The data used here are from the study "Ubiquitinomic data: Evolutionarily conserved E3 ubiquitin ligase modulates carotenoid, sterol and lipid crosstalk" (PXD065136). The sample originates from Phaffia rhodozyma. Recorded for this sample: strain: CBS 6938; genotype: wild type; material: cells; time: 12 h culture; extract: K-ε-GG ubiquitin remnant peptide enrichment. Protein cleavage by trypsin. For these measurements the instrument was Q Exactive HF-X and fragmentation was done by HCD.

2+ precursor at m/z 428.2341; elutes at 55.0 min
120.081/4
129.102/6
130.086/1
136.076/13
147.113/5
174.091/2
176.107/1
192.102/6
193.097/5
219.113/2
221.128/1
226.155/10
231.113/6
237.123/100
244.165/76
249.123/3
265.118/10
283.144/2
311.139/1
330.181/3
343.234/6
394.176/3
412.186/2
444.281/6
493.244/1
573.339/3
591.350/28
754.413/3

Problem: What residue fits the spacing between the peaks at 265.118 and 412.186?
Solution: Observed 147.068, residue mass 147.068, matched to phenylalanine (F).

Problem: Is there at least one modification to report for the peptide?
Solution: Negative.

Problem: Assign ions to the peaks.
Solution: 147.113 = y1 +K, 244.165 = y2 +P, 343.234 = y3 +V, 444.281 = y4 +T, 591.350 = y5 +F, 754.413 = y6 +Y, 265.118 = b2 +TY, 412.186 = b3 +F, 129.102 = y1-18, 130.086 = y1-17, 226.155 = y2-18, 573.339 = y5-18, 394.176 = b3-18, 237.123 = a2, 221.128 = internal-FT-28, 231.113 = internal-FT-18, 249.123 = internal-FT, 283.144 = internal-YF-28, 311.139 = internal-YF, 120.081 = immonium F, 136.076 = immonium Y

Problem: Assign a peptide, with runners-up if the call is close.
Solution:
1) TYFTVPK - 0.99

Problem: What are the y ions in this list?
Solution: y1, y2, y3, y4, y5 and y6.